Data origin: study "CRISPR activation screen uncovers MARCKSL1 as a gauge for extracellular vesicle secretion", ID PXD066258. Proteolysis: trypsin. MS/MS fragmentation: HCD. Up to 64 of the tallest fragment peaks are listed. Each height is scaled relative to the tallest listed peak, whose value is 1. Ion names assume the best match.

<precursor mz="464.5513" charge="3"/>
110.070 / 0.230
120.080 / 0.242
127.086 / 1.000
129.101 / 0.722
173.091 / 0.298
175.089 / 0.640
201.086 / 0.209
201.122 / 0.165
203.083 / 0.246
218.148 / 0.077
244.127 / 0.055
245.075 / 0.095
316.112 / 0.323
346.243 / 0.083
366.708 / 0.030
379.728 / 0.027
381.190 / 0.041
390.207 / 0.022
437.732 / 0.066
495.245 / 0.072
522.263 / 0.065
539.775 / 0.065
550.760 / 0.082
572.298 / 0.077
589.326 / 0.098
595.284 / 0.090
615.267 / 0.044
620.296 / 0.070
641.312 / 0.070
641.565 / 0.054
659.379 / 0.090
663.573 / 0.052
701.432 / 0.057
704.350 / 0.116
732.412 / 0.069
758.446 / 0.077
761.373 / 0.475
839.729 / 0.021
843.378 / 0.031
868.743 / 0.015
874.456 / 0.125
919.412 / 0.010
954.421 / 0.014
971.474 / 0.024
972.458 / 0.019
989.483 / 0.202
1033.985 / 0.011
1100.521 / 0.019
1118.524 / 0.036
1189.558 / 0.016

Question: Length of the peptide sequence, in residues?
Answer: Number of residues: 13.

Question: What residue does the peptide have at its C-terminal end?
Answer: K, lysine.

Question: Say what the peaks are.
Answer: 129.10 y1-H2O, 173.09 internal AE-CO, 175.09 a2, 201.09 internal AE, 201.12 y2-NH3, 203.08 b2, 218.15 y2, 244.13 internal DK, 245.08 internal ED, 316.11 internal AED, 346.24 y3, 381.19 y7++, 437.73 y8++, 495.25 y9++, 550.76 y10-H2O++, 572.30 y5-NH3, 589.33 y5, 595.28 y11++, 704.35 y6, 761.37 y7, 874.46 y8, 971.47 y9-H2O, 972.46 y9-NH3, 989.48 y9, 1100.52 y10-H2O, 1118.52 y10, 1189.56 y11

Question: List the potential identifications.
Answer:
  AMAEDLGDQDKAK - almost certain

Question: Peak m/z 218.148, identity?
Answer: For m/z 218.148, the assignment is y2: the last 2 residues (AK), charge 1+.